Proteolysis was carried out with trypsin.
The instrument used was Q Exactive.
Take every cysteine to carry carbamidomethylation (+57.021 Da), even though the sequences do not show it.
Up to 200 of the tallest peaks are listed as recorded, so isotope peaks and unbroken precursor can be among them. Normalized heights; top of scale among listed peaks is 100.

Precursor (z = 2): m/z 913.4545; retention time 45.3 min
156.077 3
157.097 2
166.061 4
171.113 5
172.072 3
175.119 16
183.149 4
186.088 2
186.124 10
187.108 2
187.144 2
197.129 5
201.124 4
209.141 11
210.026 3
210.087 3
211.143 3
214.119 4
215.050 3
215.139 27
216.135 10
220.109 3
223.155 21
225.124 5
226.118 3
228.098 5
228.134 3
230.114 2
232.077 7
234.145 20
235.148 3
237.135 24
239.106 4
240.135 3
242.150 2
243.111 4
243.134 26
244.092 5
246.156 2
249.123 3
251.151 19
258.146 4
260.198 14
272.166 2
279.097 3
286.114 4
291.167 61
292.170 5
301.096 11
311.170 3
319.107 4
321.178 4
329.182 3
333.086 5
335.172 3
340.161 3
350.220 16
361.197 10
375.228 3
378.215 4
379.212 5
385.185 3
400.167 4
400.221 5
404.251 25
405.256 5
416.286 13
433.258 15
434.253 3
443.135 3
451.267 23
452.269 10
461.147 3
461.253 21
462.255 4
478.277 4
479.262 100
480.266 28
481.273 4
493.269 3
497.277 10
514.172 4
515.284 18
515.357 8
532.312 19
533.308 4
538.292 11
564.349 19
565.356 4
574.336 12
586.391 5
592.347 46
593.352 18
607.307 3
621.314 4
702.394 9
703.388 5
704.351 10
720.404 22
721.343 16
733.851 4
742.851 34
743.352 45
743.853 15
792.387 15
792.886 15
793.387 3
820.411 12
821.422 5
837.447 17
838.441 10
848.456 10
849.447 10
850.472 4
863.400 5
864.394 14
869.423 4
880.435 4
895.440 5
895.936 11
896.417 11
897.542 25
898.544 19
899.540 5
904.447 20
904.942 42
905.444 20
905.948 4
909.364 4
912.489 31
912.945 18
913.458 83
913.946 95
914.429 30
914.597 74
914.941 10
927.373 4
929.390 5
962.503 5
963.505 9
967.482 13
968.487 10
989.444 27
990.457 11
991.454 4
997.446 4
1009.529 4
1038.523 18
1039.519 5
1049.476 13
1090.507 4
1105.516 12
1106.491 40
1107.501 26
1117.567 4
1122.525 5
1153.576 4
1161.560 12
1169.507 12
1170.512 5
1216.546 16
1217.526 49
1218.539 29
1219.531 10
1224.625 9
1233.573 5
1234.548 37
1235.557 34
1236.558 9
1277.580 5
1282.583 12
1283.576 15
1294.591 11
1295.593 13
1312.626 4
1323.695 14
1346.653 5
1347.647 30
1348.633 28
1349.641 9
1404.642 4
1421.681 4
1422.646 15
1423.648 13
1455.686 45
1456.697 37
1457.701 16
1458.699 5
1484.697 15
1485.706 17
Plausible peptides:
1. EILHVQGGQCGN(deam)QIGSK (confident)
Calculated monoisotopic mass: 1824.8788 Da
Matched intensity: 36%
Measured neutral mass: 1824.894 Da
Peaks accounted for: y3 at 291.17 | y12-NH3 at 1217.53 | b5 at 592.35 | prec-NH3++ at 904.94 | y11 at 1106.49 | y12 at 1234.55 | y12 isotope at 1235.56 | y12-NH3 isotope at 1218.54 | a2 at 215.14 | y11 isotope at 1107.50 | b2 at 243.13 | y4 at 404.25 | b6 at 720.40 | prec-H2O++ at 904.45 | y2 at 234.15 | prec-NH3++ isotope at 905.44 | a5 at 564.35 | y5 at 532.31 | y5-NH3 at 515.28 | b5 isotope at 593.35 | y12-H2O at 1216.55 | LHV internal at 350.22 | b13 at 1422.65 | y15++ isotope at 792.89 | y15++ at 792.39 | y8 at 864.39 | b13 isotope at 1423.65 | b12 isotope at 1295.59 | y10 at 1049.48 | b10-NH3 at 1105.52 | b5-H2O at 574.34 | b11-H2O at 1161.56 | b12 at 1294.59 | y7 at 704.35 | y12-NH3 2nd isotope at 1219.53 | y2-H2O at 216.14 | b6-H2O at 702.39 | y12 2nd isotope at 1236.56 | b6-NH3 at 703.39 | y3 isotope at 292.17 | y4 isotope at 405.26 | b9 at 962.50 | b2-H2O at 225.12 | CGN(deam) internal at 333.09 | b10 at 1122.53 | QGG internal at 243.11 | b13-H2O at 1404.64 | a5 isotope at 565.36 | IGS internal at 258.15 | prec-NH3++ 2nd isotope at 905.95 | LHVQ internal at 478.28 | y15++ 2nd isotope at 793.39 | IGS-H2O internal at 240.14 | y2 isotope at 235.15 | QCGN(deam) internal at 461.15